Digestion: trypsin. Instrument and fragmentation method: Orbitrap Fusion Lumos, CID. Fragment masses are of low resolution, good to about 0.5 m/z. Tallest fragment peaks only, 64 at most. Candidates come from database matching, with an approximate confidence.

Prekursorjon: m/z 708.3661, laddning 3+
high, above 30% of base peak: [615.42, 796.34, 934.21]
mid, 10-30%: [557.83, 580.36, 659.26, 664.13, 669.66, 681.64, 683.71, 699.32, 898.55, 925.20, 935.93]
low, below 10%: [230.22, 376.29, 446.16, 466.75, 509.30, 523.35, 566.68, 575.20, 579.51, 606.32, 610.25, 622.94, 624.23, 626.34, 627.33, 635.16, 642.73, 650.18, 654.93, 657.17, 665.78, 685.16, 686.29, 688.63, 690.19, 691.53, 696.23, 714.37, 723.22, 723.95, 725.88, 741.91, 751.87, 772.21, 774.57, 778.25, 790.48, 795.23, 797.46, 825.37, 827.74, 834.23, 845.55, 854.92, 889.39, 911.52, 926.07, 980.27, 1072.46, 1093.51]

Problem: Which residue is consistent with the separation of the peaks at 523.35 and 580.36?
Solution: Spacing 57.01 -> glycine (G), residue mass 57.02.

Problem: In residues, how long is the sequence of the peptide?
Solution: A total of 12 residues.

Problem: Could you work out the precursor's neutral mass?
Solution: In daltons, 2122.076, from (m/z − 1.00728) × 3.

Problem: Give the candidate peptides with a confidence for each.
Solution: [TMT6plex]-SEEK[TMT6plex]IS[Phospho]DSEGFK[TMT6plex] (98%)

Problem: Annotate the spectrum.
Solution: 376.29 [y_1], 523.35 [y_2], 580.36 [y_3], 796.34 [y_5], 911.52 [y_6], 446.16 [b_2], 575.20 [b_3], 664.13 [b_7(2+)], 691.53 [y_4-18], 1093.51 [y_8-98], 725.88 [y_9-98(2+)], 790.48 [y_10-98(2+)], 854.92 [y_11-98(2+)], 557.83 [b_6-98(2+)], 615.42 [b_7-98(2+)], 659.26 [b_8-98(2+)], 723.22 [b_9-98(2+)], 751.87 [b_10-98(2+)], 825.37 [b_11-98(2+)], 699.32 [b_8-17(2+) or b_8-18(2+)], 797.46 [y_5 13C]

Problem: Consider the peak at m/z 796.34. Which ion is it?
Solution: m/z 796.34 is y_5: the last 5 residues (SEGFK), charge 1+.

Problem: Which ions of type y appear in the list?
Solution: y1, y2, y3, y5 and y6.

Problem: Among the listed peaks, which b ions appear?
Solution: b2, b3 and b7.